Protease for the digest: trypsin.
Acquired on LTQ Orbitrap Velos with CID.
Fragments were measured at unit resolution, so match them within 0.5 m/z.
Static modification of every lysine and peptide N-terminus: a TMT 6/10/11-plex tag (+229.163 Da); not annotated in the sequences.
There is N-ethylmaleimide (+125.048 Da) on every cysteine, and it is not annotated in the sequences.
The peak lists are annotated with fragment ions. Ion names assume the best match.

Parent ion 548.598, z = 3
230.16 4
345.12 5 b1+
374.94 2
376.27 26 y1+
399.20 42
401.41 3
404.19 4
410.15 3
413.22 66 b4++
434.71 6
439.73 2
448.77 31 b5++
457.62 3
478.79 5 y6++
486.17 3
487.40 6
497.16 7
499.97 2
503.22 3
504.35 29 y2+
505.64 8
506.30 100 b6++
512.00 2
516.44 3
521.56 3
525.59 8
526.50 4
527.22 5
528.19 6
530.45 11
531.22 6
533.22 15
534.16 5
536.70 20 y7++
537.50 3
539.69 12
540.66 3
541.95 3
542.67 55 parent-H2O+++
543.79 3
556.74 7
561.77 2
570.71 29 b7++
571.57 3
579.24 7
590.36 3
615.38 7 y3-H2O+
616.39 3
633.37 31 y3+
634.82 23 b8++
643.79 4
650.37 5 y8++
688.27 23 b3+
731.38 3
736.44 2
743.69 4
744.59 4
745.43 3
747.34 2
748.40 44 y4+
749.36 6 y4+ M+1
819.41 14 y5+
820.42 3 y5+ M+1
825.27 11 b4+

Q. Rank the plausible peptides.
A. DCDHADEQK [0.99]

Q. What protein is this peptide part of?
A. CCHC-type zinc finger nucleic acid binding protein (Cnbp, P53996), residues 111 to 119.